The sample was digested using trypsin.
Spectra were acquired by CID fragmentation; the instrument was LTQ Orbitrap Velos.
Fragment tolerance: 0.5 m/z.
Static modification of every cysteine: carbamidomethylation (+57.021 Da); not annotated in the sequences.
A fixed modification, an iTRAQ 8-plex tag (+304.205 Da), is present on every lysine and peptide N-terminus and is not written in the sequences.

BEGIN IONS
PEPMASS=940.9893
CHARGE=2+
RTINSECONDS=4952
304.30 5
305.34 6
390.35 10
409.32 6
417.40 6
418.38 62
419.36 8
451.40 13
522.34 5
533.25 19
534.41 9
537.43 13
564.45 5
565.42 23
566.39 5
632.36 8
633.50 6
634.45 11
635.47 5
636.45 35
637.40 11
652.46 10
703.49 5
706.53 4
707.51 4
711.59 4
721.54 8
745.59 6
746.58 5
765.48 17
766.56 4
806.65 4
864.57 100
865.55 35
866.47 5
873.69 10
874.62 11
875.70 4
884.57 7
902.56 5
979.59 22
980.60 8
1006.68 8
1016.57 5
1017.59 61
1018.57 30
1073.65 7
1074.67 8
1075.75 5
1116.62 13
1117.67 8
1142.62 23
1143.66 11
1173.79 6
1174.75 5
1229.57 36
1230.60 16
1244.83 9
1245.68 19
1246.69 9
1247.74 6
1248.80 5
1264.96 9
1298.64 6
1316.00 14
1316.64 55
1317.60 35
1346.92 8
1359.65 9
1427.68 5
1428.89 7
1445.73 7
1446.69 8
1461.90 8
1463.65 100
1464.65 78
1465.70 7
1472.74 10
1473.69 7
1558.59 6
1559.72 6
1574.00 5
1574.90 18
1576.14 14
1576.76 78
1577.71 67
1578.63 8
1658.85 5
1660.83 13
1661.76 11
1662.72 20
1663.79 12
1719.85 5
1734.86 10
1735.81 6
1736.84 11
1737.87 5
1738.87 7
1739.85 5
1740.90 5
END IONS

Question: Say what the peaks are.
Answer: 409.32 is y3, 522.34 is y4, 636.45 is y5, 765.48 is y6, 864.57 is y7, 979.59 is y8, 1142.62 is y9, 1229.57 is y10, 1316.64 is y11, 1463.65 is y12, 418.38 is b1, 565.42 is b2, 652.46 is b3, 902.56 is b5, 1017.59 is b6, 1116.62 is b7, 1245.68 is b8, 1359.65 is b9, 1472.74 is b10, 1298.64 is y11-H2O, 1445.73 is y12-H2O, 1446.69 is y12-NH3, 634.45 is b3-H2O, 721.54 is b4-H2O, 884.57 is b5-H2O, 390.35 is a1, 537.43 is a2, 711.59 is a4, 874.62 is a5, 419.36 is b1 isotope, 566.39 is b2 isotope, 637.40 is y5 isotope, 766.56 is y6 isotope, 865.55 is y7 isotope, 980.60 is y8 isotope, 1018.57 is b6 isotope, 1117.67 is b7 isotope, 1143.66 is y9 isotope, 1230.60 is y10 isotope, 1246.69 is b8 isotope, 1317.60 is y11 isotope, 1464.65 is y12 isotope, 1473.69 is b10 isotope

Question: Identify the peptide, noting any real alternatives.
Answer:
1) LFSSYDVENIFSR [99%]

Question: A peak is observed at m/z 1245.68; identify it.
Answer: That peak, m/z 1245.68, is b8: the first 8 residues (LFSSYDVE), charge 1+.